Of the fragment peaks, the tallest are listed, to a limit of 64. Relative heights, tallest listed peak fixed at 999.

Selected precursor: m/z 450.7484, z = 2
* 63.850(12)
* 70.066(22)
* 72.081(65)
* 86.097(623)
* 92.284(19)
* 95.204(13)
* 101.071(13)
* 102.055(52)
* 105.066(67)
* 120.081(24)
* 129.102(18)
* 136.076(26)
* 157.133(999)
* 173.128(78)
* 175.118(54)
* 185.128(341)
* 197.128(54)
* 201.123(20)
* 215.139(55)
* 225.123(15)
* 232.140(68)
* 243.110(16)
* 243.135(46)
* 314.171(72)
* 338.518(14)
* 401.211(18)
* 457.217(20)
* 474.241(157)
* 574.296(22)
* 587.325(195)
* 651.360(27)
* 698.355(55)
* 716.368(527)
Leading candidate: AIELNQGR
Estimated confidence: 0.99
Chemical formula: C37H65N13O13
Calculated mass: 899.4825 Da
Order taken from the database: A1-I2, N5-Q6
Interpreted peaks:
* 63.850(12) n/a
* 70.066(22) n/a
* 72.081(65) n/a
* 86.097(623) L/I immonium
* 92.284(19) n/a
* 95.204(13) n/a
* 101.071(13) Q immonium
* 102.055(52) E immonium
* 105.066(67) n/a
* 120.081(24) n/a
* 129.102(18) n/a
* 136.076(26) n/a
* 157.133(999) a2
* 173.128(78) n/a
* 175.118(54) y1
* 185.128(341) b2
* 197.128(54) n/a
* 201.123(20) n/a
* 215.139(55) int IE-CO
* 225.123(15) int IE-H2O
* 232.140(68) y2
* 243.110(16) int NQ
* 243.135(46) int IE
* 314.171(72) b3
* 338.518(14) n/a
* 401.211(18) n/a
* 457.217(20) y4-NH3
* 474.241(157) y4
* 574.296(22) n/a
* 587.325(195) y5
* 651.360(27) n/a
* 698.355(55) y6-H2O
* 716.368(527) y6

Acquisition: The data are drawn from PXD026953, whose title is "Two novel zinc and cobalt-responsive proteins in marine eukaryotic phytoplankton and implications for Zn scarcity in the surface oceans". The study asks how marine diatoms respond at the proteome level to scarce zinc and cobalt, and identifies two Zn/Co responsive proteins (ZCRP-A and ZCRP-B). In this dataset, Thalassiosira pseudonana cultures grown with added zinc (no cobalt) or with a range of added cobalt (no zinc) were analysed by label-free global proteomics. Sample conditions: organism: Thalassiosira pseudonana; strain: CCMP1335; material: whole cells; treatment: zinc added (no cobalt); time: log phase; medium: EDTA-buffered trace metal seawater medium. Cleaved with trypsin. For these measurements the instrument was Q Exactive.